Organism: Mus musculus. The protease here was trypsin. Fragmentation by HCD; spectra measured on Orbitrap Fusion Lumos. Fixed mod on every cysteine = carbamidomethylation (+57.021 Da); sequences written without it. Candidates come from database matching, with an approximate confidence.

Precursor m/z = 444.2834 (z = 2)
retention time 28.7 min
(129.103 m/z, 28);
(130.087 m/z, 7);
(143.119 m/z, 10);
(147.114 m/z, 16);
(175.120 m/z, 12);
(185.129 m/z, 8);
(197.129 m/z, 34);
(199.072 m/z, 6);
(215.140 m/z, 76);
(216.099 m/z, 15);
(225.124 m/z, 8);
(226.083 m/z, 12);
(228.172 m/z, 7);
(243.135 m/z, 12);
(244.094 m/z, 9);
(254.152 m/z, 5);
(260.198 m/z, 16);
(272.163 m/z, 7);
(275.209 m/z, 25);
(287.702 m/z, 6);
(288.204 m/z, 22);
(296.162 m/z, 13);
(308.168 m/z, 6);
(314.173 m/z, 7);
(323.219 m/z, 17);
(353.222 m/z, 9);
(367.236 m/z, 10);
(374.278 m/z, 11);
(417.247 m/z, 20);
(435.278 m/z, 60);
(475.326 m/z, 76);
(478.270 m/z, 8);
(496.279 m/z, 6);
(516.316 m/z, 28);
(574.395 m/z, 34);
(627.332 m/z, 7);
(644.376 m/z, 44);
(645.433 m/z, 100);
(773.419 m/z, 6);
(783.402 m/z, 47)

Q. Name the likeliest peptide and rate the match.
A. EIAVTVKK
Confidence: 99%

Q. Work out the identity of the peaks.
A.
* 645.433 = y6
* 475.326 = y4
* 215.140 = a2
* 435.278 = precursor-H2O++
* 574.395 = y5
* 129.103 = y1-H2O
* 275.209 = y2
* 323.219 = y6++
* 147.114 = y1
* 296.162 = b3-H2O
* 243.135 = b2
* 374.278 = y3
* 185.129 = int(IA)
* 225.124 = b2-H2O
* 130.087 = y1-NH3
* 228.172 = int(VK)
* 314.173 = b3
* 272.163 = int(AVT)
* 287.702 = y5++
* 496.279 = b5-H2O
* 254.152 = int(AVT-H2O)

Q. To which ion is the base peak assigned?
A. That's y6 at m/z 645.433, in other words the last 6 residues (AVTVKK), charge 1+.